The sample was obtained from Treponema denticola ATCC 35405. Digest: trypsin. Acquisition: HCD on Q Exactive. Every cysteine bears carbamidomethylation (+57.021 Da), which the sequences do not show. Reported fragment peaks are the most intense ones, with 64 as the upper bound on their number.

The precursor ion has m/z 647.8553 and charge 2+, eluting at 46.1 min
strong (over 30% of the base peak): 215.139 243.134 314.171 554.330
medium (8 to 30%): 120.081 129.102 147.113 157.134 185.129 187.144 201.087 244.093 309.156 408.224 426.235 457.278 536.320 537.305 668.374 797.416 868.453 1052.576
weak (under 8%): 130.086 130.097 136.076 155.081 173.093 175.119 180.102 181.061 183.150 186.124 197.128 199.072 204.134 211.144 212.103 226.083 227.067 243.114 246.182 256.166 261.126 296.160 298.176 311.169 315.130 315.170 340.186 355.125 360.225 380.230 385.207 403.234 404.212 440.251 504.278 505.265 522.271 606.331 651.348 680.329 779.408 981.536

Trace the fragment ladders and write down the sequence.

Precursor record: m/z 647.8553 | charge 2+ | neutral mass 1293.696 Da.

y ladder, starting at 19.018 for water plus a proton, read from the C-terminus:
y1 147.113: +128.095 = K
y2 246.182: +99.069 = V
y3 360.225: +114.043 = N
y4 457.278: +97.053 = P
y5 554.330: +97.052 = P
y6 668.374: +114.044 = N
y7 797.416: +129.042 = E
y8 868.453: +71.037 = A
y9 981.536: +113.083 = L/I
y10 1052.576: +71.040 = A
Remainder from the last y ion to MH+: 242.13 = a gap that may be E + L/I, or K + N (this step gives no order)

b ions in order from the N-terminus, measured from a proton (1.007):
b2 243.134: +242.127 = a gap that may be E + L/I, or K + N (this step gives no order)
b3 314.171: +71.037 = A

Result: <gap 242.127>ALAENPPNVK, incomplete where a mass is shown. Read L as L or I.

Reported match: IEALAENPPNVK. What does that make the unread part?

IE weighs 242.127, for the gap of 242.127.
Peptide mass: 1293.693 Da (calculated).

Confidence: near certain
Ions assigned:
129.102,y1-H2O
130.086,y1-NH3
147.113,y1
157.134,int(AL-CO)
173.093,int(EA-CO)
185.129,int(AL)
201.087,int(EA)
212.103,int(NP)
215.139,a2
226.083,int(EN-H2O)
243.134,b2
244.093,int(EN)
246.182,y2
256.166,int(ALA)
296.160,b3-H2O
309.156,int(NPP)
314.171,b3
315.130,int(AEN)
360.225,y3
385.207,int(EALA)
408.224,int(PPNV)
440.251,y4-NH3
457.278,y4
537.305,y5-NH3
554.330,y5
651.348,y6-NH3
668.374,y6
779.408,y7-H2O
797.416,y7
868.453,y8
981.536,y9
1052.576,y10